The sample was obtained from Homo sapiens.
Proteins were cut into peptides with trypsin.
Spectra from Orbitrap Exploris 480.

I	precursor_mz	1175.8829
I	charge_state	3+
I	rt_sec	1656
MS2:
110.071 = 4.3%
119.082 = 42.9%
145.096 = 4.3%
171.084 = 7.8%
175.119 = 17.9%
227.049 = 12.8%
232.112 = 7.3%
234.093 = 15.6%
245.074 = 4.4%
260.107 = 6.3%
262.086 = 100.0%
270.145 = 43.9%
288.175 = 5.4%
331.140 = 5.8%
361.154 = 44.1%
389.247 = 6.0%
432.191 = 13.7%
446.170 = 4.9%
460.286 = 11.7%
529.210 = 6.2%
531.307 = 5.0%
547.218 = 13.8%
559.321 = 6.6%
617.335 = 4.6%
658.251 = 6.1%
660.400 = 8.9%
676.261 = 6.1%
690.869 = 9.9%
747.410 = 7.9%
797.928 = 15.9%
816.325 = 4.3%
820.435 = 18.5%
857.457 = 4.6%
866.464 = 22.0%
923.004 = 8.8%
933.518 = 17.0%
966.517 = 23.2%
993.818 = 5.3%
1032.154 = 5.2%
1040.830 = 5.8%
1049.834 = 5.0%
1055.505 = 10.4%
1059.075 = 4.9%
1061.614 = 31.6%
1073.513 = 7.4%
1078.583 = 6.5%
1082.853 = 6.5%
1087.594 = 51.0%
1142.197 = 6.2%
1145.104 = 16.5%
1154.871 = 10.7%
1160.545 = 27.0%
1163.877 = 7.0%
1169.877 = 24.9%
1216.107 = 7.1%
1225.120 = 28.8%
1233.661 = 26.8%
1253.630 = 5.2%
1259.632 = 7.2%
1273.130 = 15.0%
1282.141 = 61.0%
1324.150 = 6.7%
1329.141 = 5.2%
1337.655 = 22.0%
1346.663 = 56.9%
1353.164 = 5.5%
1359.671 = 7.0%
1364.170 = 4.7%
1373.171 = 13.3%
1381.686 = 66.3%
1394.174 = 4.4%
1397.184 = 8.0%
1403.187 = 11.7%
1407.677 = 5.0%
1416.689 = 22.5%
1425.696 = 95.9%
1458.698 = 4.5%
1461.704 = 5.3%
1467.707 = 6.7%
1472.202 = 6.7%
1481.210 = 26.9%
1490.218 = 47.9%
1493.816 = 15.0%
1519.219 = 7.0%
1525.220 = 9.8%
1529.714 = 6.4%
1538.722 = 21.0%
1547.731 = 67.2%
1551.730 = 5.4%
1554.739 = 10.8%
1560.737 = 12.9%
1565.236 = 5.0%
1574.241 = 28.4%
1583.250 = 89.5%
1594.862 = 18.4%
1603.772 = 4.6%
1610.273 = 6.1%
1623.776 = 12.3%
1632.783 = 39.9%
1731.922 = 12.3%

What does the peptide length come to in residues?
Residue count: 30.

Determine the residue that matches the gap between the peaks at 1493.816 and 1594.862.
The step is 101.046; threonine (T) has residue mass 101.048 and matches it.

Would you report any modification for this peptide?
Yes, it bears carbamidomethylation on C2, carbamidomethylation on C11, glutarylation on K13 and carbamidomethylation on C24.

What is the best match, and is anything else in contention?
#1 TC[Carbamidomethyl]VADESAENC[Carbamidomethyl]DK[Glutaryl]SLHTLFGDKLC[Carbamidomethyl]TVATLR, probability 90%

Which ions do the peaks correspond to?
175.119 y1
389.247 y3
460.286 y4
660.400 y6
820.435 y7
933.518 y8
1061.614 y9
531.307 y9²⁺
1233.661 y11
617.335 y11²⁺
690.869 y12²⁺
1493.816 y13
747.410 y13²⁺
1594.862 y14
797.928 y14²⁺
1731.922 y15
866.464 y15²⁺
923.004 y16²⁺
966.517 y17²⁺
1087.594 y18²⁺
1145.104 y19²⁺
1225.120 y20²⁺
1282.141 y21²⁺
1346.663 y22²⁺
1425.696 y24²⁺
1490.218 y25²⁺
1547.731 y26²⁺
1583.250 y27²⁺
1632.783 y28²⁺
1142.197 y29³⁺
262.086 b2
361.154 b3
432.191 b4
547.218 b5
676.261 b6
857.457 y15-H2O²⁺
1078.583 y18-H2O²⁺
1216.107 y20-H2O²⁺
1273.130 y21-H2O²⁺
1337.655 y22-H2O²⁺
1373.171 y23-H2O²⁺
1416.689 y24-H2O²⁺
1481.210 y25-H2O²⁺
1538.722 y26-H2O²⁺
1574.241 y27-H2O²⁺
1623.776 y28-H2O²⁺
529.210 b5-H2O
658.251 b6-H2O
816.325 b8-H2O
234.093 a2
1169.877 p-H2O³⁺
232.112 C[Carbamidomethyl]V-CO internal
260.107 C[Carbamidomethyl]V internal
446.170 C[Carbamidomethyl]VAD internal
110.071 H immonium